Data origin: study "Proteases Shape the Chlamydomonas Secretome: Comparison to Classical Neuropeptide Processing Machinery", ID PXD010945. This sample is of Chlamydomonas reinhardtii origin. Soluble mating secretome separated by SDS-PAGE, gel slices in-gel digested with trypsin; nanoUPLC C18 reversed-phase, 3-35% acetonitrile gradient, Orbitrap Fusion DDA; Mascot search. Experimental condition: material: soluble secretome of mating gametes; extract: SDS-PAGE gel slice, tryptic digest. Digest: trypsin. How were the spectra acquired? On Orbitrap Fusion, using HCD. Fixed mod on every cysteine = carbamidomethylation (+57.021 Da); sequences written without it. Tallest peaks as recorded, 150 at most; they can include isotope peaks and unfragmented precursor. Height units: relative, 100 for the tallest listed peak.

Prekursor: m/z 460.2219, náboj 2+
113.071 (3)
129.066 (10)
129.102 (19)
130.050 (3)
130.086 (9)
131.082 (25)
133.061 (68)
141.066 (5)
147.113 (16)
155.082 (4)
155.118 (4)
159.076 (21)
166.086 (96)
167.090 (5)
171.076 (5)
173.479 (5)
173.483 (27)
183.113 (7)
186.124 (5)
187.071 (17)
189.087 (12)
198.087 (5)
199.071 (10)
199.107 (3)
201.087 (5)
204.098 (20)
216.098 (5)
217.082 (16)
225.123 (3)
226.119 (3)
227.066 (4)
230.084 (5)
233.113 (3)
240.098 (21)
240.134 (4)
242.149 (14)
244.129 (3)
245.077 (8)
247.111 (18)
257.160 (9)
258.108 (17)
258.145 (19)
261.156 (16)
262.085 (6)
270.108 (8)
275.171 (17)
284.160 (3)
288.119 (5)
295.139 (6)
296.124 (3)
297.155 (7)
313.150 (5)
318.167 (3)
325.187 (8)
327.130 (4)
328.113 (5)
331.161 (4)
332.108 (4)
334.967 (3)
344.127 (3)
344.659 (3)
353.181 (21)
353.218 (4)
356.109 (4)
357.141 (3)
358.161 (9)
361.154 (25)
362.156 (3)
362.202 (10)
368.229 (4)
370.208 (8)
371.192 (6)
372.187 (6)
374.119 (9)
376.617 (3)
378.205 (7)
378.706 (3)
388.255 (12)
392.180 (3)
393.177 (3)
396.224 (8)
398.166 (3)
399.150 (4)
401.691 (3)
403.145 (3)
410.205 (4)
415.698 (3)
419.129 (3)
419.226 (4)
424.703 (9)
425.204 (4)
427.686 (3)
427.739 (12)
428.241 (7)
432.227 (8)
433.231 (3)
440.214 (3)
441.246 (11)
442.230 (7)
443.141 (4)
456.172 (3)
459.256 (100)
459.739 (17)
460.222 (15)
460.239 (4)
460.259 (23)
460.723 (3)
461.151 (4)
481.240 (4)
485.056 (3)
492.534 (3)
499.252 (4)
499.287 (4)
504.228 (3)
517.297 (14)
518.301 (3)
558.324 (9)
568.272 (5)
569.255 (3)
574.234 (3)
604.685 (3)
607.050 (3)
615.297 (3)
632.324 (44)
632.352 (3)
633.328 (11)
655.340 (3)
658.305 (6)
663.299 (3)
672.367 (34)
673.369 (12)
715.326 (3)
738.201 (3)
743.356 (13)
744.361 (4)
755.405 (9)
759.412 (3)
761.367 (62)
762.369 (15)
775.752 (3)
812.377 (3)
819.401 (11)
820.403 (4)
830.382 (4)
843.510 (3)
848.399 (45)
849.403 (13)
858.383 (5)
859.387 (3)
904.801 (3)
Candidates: {"ASEDELQK": "99%"}
PTMs: none | Molecular formula: C37H62N10O17 | Calculated mass: 918.4294 Da | Precursor error: -0.2 ppm | Intensity explained: 32% | Bond coverage: 7 of 7 | Residues whose order the peaks leave open: none
Peak assignments: y1 +K = 147.113 | y2 +Q = 275.171 | y3 +L = 388.255 | y4 +E = 517.297 | y5 +D = 632.324 | y6 +E = 761.367 | y7 +S = 848.399 | y7++ = 424.703 | b2 +AS = 159.076 | b3 +E = 288.119 | b4 +D = 403.145 | y1-H2O = 129.102 | y1-NH3 = 130.086 | y2-H2O = 257.160 | y2-NH3 = 258.145 | y4-H2O = 499.287 | y5-NH3 = 615.297 | y6-H2O = 743.356 | y7-H2O = 830.382 | y7-H2O++ = 415.698 | b2-H2O = 141.066 | b3-H2O = 270.108 | a2 = 131.082 | internal-SED = 332.108 | internal-ELQ-H2O = 353.181 | internal-EDE-H2O = 356.109 | internal-DEL = 358.161 | internal-ELQ = 371.192 | internal-EDE = 374.119 | internal-SEDE = 461.151 | y7++ 13C = 425.204 | y4 13C = 518.301 | y5 13C = 633.328 | y6-H2O 13C = 744.361 | y6 13C = 762.369 | y7 13C = 849.403
Probably co-isolated: VM[Oxidation]NVPTNK/2 at m/z 459.74, with b2 = 247.111 | y2 = 261.156 | b3 = 361.154 | y3 = 362.202 | y4 = 459.256 | b4 = 460.222 | y5 = 558.324 | y6 = 672.367 | y7 = 819.401